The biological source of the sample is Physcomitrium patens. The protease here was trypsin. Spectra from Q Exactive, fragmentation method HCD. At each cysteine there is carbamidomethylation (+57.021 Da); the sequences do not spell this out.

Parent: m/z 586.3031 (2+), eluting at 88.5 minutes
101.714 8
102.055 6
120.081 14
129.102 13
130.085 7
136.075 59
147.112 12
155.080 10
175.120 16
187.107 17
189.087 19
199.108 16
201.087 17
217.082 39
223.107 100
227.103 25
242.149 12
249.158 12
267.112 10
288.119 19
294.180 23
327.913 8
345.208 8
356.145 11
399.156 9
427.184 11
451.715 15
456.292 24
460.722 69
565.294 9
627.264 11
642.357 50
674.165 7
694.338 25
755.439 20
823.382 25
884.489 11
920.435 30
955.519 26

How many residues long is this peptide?
Length: 11 residues.

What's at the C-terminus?
Arginine, symbol R.

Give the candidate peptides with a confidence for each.
SEAELGEPLAR - confident

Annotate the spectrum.
175.120 = y1, 456.292 = y4, 642.357 = y6, 755.439 = y7, 884.489 = y8, 955.519 = y9, 217.082 = b2, 288.119 = b3, 399.156 = b4-H2O, 189.087 = a2, 102.055 = E immonium

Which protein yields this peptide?
26S proteasome non-ATPase regulatory subunit 2 homolog (LOC112272641, A0A2K1IZ44), residues 560 to 570.

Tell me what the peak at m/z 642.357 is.
m/z 642.357 is labelled y6, which refers to the last 6 residues (GEPLAR), charge 1+.

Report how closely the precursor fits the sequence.
The deviation from the calculated m/z of 586.3013 is +3.1 ppm.

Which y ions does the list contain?
y1, y4, y6, y7, y8 and y9.